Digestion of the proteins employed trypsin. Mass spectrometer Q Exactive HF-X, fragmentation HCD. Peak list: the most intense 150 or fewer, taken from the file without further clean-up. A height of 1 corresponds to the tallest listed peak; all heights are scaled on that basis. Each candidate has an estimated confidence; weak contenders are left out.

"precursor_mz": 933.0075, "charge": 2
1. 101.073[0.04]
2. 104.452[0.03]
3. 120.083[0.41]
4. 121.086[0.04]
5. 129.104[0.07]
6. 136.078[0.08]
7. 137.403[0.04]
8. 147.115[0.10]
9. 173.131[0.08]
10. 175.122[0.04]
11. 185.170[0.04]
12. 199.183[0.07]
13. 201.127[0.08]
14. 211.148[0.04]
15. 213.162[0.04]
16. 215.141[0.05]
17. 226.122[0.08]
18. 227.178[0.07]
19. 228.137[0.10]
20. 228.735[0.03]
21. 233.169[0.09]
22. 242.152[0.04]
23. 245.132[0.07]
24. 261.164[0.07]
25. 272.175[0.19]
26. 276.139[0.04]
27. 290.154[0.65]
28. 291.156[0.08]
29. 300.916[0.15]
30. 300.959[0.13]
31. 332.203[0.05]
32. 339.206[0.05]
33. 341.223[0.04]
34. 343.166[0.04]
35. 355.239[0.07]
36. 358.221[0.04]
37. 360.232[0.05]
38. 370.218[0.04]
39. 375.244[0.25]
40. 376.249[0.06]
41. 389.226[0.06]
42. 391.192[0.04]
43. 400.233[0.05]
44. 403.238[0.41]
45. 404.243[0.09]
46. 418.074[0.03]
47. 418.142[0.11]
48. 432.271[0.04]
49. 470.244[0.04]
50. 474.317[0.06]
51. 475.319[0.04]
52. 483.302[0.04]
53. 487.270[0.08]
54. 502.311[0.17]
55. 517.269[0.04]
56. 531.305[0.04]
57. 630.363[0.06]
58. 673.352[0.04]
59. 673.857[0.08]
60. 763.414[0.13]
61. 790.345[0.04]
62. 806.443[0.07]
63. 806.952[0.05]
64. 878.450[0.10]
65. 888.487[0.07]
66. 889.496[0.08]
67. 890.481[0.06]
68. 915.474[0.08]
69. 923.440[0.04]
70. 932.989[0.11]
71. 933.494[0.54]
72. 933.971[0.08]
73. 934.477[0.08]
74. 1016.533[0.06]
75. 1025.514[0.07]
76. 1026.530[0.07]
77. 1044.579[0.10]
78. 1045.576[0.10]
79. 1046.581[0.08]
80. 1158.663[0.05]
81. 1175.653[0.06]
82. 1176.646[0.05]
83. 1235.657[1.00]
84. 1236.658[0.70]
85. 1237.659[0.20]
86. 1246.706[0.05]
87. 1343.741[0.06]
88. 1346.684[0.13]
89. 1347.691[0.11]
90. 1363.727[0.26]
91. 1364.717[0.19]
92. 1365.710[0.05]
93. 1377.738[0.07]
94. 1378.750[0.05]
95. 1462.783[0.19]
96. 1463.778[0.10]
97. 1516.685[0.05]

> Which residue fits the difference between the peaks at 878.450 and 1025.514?
For a gap of 147.064, the match is phenylalanine (F), with residue mass 147.068.

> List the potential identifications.
AAFIVQPLFDYLSQPR, confident, 99%

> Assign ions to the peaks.
1235.657: y10, 1236.658: y10 isotope, 290.154: b3, 120.083: imm F, 403.238: b4, 1363.727: y11, 375.244: a4, 1237.659: y10 2nd isotope, 272.175: y2, 1462.783: y12, 502.311: b5, 763.414: y6, 1346.684: y11-NH3, 1347.691: y11-NH3 isotope, 878.450: y7, 1463.778: y12 isotope, 228.137: internal-VQ, 233.169: internal-FI-CO, 404.243: b4 isotope, 136.078: imm Y, 201.127: internal-LS, 487.270: y4, 291.156: b3 isotope, 226.122: internal-QP, 173.131: internal-LS-CO, 673.857: y11-NH3++, 1025.514: y8, 888.487: y15-H2O++, 261.164: internal-FI, 376.249: a4 isotope, 630.363: b6, 474.317: a5, 332.203: internal-AFI, 339.206: internal-QPL, 400.233: y3, 360.232: internal-FIV, 470.244: y4-NH3, 341.223: internal-IVQ, 213.162: internal-IV, 175.122: y1, 673.352: y11-H2O++, 101.073: imm Q, 121.086: imm F isotope, 211.148: internal-PL

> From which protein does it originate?
Glycosyltransferase (C122C_0939, A0A9Q3SXF6, Leuconostoc gasicomitatum), residues 142 to 157.

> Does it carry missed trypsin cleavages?
No missed sites.